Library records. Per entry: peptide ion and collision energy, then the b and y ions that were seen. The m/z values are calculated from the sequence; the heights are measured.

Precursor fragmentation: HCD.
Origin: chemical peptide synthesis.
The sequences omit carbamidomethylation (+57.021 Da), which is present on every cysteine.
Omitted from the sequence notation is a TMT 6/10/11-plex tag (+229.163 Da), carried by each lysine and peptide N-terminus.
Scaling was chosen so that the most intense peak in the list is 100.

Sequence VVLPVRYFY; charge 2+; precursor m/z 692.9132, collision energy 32
182.0812 4 y1
329.1496 16 y2
329.2386 68 b1
428.3070 53 b2
447.3103 54 b6^2
492.2129 1 y3
528.8420 15 b7^2
541.3911 93 b3
602.3762 39 b8^2
638.4438 4 b4
648.3140 5 y4
737.5123 23 b5
747.3824 2 y5
844.4352 65 y6
957.5193 41 y7
1056.5876 100 y8

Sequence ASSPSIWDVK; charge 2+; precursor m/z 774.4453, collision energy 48
301.2073 100 b1
376.2757 71 y1
388.2393 92 b2
445.2709 9 y5^2
475.2714 69 b3
475.3441 65 y2
590.3711 15 y3
659.3562 54 b5
772.4402 8 b6
776.4504 15 y4
889.5345 2 y5
1073.5465 8 b8

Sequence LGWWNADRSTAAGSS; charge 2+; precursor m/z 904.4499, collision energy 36
193.0819 5 y2
343.2543 96 b1
392.1776 3 y5
400.2757 100 b2
586.3550 37 b3
614.8249 13 b8^2
708.8647 11 b10^2
736.3584 64 y8
744.3833 21 b11^2
772.4344 16 b4
779.9019 12 b12^2
808.4125 14 b13^2
851.3854 5 y9
851.9286 18 b14^2
886.4773 24 b5
922.4225 7 y10
957.5144 9 b6
1036.4653 10 y11
1072.5414 28 b7
1222.5447 14 y12
1408.6240 4 y13
1465.6455 14 y14

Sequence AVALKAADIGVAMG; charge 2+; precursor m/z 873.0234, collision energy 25
278.1169 2 y3
301.2073 3 b1
400.2757 6 b2
471.3128 6 b3
542.3682 6 b7^2
547.2908 3 y6
584.3969 2 b4
599.8817 54 b8^2
656.4236 32 b9^2
684.9344 29 b10^2
734.4686 86 b11^2
769.9872 100 b12^2
835.5074 69 b13^2
941.6548 3 b5
1012.6919 3 b6
1083.7290 4 b7
1161.6499 3 y10
1198.7560 3 b8
1311.8401 5 b9

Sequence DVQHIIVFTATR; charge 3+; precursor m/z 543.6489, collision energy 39
175.1190 12 y1
276.1666 1 y2
345.1971 9 b1
347.2037 3 y3
355.1952 60 b4^2
411.7372 12 b5^2
444.2656 17 b2
448.2514 7 y4
468.2792 3 b6^2
517.8134 1 b7^2
572.3242 100 b3
595.3198 21 y5
694.3882 32 y6
709.3831 23 b4
807.4723 47 y7
920.5564 10 y8

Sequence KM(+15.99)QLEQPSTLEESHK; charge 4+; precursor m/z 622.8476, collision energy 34
257.1710 65 y2^2
300.6870 50 y3^2
365.2083 19 y4^2
376.2757 81 y1
429.7296 15 y5^2
431.7647 8 b3^2
486.2716 12 y6^2
488.3067 12 b4^2
513.3347 54 y2
536.7955 8 y7^2
552.8280 27 b5^2
600.3667 54 y3
616.8573 100 b6^2
628.8378 19 y9^2
708.8997 19 b8^2
729.4092 27 y4
759.4235 31 b9^2
815.9656 12 b10^2
858.4518 19 y5
880.4869 12 b11^2
945.0082 8 b12^2
971.5359 4 y6
988.5242 4 b13^2

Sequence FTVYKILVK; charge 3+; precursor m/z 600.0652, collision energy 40
376.2757 100 y1
377.2386 54 b1
475.3441 66 y2
478.2863 44 b2
529.8887 21 y5^2
549.3416 89 b5^2
577.3547 39 b3
588.4282 77 y3
605.8837 60 b6^2
611.4204 53 y6^2
660.9546 21 y7^2
662.4257 65 b7^2
701.5123 46 y4
711.4785 58 y8^2
711.9599 75 b8^2
740.4180 20 b4
1058.7701 5 y5
1221.8335 2 y6

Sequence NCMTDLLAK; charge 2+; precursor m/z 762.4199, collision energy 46
344.2131 61 b1
376.2757 39 y1
447.3128 27 y2
504.2438 49 b2
560.3969 11 y3
635.2842 19 b3
673.4810 9 y4
736.3320 9 b4
788.5079 3 y5
851.3589 100 b5
964.4429 11 b6
1077.5270 3 b7

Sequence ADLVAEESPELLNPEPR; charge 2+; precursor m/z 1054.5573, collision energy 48
175.1190 19 y1
272.1717 45 y2
301.2073 14 b1
416.2343 100 b2
498.2671 7 y4
529.3184 29 b3
612.3100 2 y5
628.3867 18 b4
699.4238 10 b5
828.4664 6 b6
838.4781 2 y7
957.5090 4 b7
1044.5410 3 b8
1064.5735 1 y9
1151.6055 1 y10

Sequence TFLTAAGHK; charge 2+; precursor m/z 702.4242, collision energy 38
331.2179 45 b1
376.2757 100 y1
478.2863 29 b2
513.3347 18 y2
570.3561 38 y3
591.3704 35 b3
641.3932 20 y4
692.4180 20 b4
712.4304 17 y5
763.4551 22 b5
813.4780 26 y6
834.4922 22 b6
891.5137 15 b7
926.5621 24 y7
1028.5726 17 b8